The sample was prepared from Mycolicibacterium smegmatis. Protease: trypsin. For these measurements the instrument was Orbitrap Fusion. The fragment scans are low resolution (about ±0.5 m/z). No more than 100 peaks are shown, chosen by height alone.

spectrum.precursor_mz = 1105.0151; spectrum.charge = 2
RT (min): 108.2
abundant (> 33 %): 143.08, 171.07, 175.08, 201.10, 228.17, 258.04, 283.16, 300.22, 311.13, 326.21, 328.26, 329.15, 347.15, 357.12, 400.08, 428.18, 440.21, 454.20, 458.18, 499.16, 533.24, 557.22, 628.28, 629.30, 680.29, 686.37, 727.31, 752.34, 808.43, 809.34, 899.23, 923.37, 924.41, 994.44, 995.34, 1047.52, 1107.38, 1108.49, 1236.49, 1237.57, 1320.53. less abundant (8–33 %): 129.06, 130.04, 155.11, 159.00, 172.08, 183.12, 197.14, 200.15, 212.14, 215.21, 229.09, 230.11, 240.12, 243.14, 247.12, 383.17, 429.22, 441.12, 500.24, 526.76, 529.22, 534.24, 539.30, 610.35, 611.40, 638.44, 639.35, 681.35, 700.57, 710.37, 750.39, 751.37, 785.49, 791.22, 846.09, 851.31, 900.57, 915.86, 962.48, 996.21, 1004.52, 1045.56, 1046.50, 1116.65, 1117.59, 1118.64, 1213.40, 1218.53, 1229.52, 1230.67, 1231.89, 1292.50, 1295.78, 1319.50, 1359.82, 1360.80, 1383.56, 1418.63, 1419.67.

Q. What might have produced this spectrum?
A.
1. AVEAGAEVVM[Oxidation]ELADQFWGDR (firm, 99%)

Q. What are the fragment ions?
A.
y1 175.08
y3 347.15
y4 533.24
y5 680.29
y7 923.37
y8 994.44
y9 1107.38
y10 1236.49
y11 1383.56
b2 171.07
b3 300.22
b5 428.18
b6 499.16
b7 628.28
b8 727.31
y10-H2O 1218.53
b7-H2O 610.35
a2 143.08
y6 or b9-H2O 808.43
imm(W) 159.00
y4 13C 534.24
y5 13C 681.35
y7 13C 924.41
y8 13C 995.34

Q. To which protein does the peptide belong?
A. Glyoxalase/bleomycin resistance protein/dioxygenase (MSMEI_5530, I7FL00), residues 97 to 116.

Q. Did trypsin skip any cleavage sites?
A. Missed sites: 0.

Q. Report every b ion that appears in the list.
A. b2, b3, b5, b6, b7 and b8.

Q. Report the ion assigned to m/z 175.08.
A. m/z 175.08 represents y1, namely the last residue (R), charge 1+.